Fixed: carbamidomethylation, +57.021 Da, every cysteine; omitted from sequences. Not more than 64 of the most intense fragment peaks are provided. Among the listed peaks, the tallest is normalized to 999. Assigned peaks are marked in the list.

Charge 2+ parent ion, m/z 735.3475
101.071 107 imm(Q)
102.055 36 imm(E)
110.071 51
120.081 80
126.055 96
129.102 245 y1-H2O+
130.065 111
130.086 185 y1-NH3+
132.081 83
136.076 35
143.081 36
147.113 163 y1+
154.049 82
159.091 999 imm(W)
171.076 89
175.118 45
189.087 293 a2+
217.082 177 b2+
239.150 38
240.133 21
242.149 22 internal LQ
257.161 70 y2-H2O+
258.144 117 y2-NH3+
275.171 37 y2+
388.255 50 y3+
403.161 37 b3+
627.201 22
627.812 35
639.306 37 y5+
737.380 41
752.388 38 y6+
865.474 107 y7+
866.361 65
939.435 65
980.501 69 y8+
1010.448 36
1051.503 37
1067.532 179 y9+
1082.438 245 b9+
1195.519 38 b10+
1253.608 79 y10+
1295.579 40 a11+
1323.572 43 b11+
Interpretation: SEWSDLLNDLQK, carrying a sodium ion in place of a proton (+21.982 Da) at an undetermined site
Match confidence: probable, 90%
Taxon: Mus musculus | Observed mass: 1468.680 Da

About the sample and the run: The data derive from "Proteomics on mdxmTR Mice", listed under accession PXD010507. The sample material stems from Mus musculus. Muscle homogenised in ammonium bicarbonate, desalted, RapiGest denaturation, TCEP reduction, iodoacetamide alkylation, overnight trypsin digestion; nano-LC (Ultimate 3000, 120 min) on Q Exactive, DDA top-10, HCD NCE 30. The sample: strain: mdxmTR; material: skeletal muscle. Proteins were cut into peptides with trypsin. The mass spectrometer used for acquisition was Q Exactive.